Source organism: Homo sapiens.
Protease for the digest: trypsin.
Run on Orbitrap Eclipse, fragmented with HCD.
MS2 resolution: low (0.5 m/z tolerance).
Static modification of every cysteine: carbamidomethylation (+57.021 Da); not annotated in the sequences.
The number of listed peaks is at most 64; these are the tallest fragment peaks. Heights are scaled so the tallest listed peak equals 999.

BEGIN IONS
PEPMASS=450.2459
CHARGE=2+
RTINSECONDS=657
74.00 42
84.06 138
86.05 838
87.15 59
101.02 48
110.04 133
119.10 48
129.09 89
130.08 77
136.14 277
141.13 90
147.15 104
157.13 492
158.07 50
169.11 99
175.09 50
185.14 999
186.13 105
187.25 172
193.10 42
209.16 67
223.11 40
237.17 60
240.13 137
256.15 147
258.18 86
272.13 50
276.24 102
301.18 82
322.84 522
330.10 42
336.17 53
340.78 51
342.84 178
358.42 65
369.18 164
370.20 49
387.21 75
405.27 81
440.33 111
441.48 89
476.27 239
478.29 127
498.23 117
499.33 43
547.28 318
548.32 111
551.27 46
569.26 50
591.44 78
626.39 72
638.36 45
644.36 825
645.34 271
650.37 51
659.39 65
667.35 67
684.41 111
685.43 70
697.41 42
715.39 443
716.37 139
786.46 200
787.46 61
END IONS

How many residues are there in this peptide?
It contains 9 residues.

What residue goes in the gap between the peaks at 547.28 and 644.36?
The gap comes to 97.08. The residue that fits is proline (P), residue mass 97.05.

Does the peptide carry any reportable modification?
The answer is no.

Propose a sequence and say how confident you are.
LAAPAAEEK
Posterior probability: 99%
Could also be: n/a

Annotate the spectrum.
129.09  y1-H2O+
147.15  y1+
157.13  a2+
185.14  b2+
256.15  b3+
258.18  y2-H2O+
276.24  y2+
322.84  y6++
387.21  y3-H2O+
405.27  y3+
476.27  y4+
547.28  y5+
548.32  y5+ iso1
626.39  y6-H2O+
644.36  y6+
645.34  y6+ iso1
697.41  y7-H2O+
715.39  y7+
716.37  y7+ iso1
786.46  y8+
787.46  y8+ iso1

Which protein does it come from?
Large neutral amino acids transporter small subunit 1 (SLC7A5, Q01650), residues 11 to 19.

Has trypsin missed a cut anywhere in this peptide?
No.

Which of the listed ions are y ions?
y1, y2, y3, y4, y5, y6, y7 and y8.